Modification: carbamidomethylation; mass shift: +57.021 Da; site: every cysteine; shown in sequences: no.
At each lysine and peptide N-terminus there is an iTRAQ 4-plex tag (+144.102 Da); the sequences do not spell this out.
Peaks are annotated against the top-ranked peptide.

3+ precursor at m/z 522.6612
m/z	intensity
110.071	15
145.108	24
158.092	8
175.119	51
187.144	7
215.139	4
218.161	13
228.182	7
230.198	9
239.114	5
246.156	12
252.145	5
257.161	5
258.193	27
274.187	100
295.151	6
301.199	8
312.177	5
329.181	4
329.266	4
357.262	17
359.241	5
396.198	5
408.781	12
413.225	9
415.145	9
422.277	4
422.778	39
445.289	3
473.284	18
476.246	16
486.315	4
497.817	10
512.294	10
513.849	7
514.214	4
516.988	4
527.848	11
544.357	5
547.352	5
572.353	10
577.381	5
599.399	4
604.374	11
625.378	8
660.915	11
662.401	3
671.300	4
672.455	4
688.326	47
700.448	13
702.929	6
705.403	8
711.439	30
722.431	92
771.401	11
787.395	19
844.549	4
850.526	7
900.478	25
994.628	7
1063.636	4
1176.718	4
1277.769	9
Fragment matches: {"175.119": "y1", "312.177": "y2", "413.225": "y3", "512.294": "y4", "625.378": "y5", "722.431": "y6", "994.628": "y7", "497.817": "y7²⁺", "547.352": "y8²⁺", "604.374": "y9²⁺", "660.915": "y10²⁺", "246.156": "b1", "359.241": "b2", "473.284": "b3", "572.353": "b4", "844.549": "b5", "422.778": "b5²⁺", "527.848": "b7²⁺", "577.381": "b8²⁺", "158.092": "y1-NH3", "295.151": "y2-NH3", "396.198": "y3-NH3", "705.403": "y6-NH3", "218.161": "a1", "445.289": "a3", "544.357": "a4", "516.988": "p-NH3³⁺", "239.114": "internal-TH", "486.315": "internal-NVK", "599.399": "internal-LNVK", "110.071": "Imm-H", "145.108": "whole tag"}
Potential peptides:
1) TLNVKPLVTHR	almost certain, 99%
Modifications: only the fixed ones | Monoisotopic mass: 1564.9657 Da | Error: -2.5 ppm | Explained intensity: 50% | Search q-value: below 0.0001 | Neutral mass: 1564.962 Da | Residues the ladder does not order: none

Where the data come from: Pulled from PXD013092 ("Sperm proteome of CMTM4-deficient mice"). Organism of origin: Mus musculus. Conditions of this sample: material: sperm; itraq mix: Cmtm4 knockout and wild type. The digestion used trypsin. Instrument: Q Exactive.